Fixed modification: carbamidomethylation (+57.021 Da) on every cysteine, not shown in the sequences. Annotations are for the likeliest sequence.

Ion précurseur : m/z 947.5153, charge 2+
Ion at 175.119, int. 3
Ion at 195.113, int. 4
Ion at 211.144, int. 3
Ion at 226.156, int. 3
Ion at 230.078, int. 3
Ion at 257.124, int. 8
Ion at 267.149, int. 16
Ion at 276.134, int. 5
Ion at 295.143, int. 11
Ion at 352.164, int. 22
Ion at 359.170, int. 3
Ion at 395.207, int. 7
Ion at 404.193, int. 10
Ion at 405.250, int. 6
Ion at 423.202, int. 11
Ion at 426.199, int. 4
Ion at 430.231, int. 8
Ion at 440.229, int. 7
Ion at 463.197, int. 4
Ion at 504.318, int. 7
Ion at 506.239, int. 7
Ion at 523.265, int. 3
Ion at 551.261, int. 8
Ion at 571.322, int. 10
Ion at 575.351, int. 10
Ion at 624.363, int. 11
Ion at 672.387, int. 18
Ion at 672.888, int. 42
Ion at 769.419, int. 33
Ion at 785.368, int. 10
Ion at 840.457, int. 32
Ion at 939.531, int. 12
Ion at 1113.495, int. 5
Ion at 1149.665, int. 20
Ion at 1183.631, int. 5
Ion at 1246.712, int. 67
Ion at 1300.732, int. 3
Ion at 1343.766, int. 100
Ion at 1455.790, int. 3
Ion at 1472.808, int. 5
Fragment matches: 1343.766 y13, 1246.712 y12, 769.419 y7, 840.457 y8, 352.164 b3, 1149.665 y11, 672.387 y13++, 267.149 a2, 939.531 y9, 295.143 b2, 423.202 b4, 404.193 internal FGAQ, 575.351 internal PPPLVA, 571.322 y5, 257.124 internal GAQ, 551.261 b5, 395.207 a4, 504.318 internal PPPLV, 405.250 internal PPPL, 276.134 internal FGA, 195.113 internal PP, 523.265 a5, 175.119 y1, 211.144 internal PL
Candidate: FFGAQPPPLVAPTPPTTR
How sure: very high, 99%
Close rivals: none close
Mods: none
Monoisotopic mass: 1893.0149 Da
Explained intensity: 78%
Cleavages seen: 11 of 17
From protein: HTH APSES-type domain-containing protein (SMACR_04680, A0A8S8ZTE3)
Residues: 182-199
Observed mass: 1893.016 Da
Order not fixed by the main ion series: P8-L9, P12-T13, P14-T17

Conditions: Sample: Sordaria macrospora. The sample: strain: R19027 (wild type); genotype: wild type; genome: PRJNA391581; material: mycelium; time: 7 days; medium: BMM liquid medium; method: trypsin digestion, pH 8. Enzyme used for proteolysis: trypsin.